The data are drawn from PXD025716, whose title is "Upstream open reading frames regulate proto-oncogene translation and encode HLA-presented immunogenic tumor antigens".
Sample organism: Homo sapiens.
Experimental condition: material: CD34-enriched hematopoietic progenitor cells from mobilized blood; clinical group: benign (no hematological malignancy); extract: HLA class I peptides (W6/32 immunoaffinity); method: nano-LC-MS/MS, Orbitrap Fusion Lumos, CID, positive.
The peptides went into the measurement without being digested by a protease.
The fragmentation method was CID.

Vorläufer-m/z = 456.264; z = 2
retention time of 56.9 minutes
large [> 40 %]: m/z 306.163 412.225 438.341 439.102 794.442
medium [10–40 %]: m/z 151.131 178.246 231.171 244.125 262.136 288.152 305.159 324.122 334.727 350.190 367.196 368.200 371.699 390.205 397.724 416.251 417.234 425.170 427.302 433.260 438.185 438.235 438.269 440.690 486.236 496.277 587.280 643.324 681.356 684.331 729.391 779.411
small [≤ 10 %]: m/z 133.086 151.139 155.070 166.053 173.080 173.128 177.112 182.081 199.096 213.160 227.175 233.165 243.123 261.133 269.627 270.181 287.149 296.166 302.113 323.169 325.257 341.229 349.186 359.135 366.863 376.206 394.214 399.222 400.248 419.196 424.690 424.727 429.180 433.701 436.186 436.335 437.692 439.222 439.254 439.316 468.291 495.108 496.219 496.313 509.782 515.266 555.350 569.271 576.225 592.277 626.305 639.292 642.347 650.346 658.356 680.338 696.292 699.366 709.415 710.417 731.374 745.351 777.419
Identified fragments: 231.171 (y2+ +LV), 416.251 (y4+ +GQ), 642.347 (y6+ +PE), 699.366 (y7+ +G), 213.160 (b2+ +VL), 270.181 (b3+ +G), 496.277 (b5+ +PE), 681.356 (b7+ +GQ), 794.442 (b8+ +L), 399.222 (y4-NH3+), 777.419 (b8-NH3+)
Proposed sequence: VLGPEGQLV
Assignment confidence: good, 90%
Runners-up: none found
Elemental formula: C41H70N10O13; Monoisotopic mass: 910.5124 Da; Share of listed intensity explained: 15%; Backbone bonds with an ion: 5 of 8; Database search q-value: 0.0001; Protein's organism: Homo sapiens; Precursor neutral mass: 910.513 Da; Residues whose order the peaks leave open: V1-L2, P4-E5, G6-Q7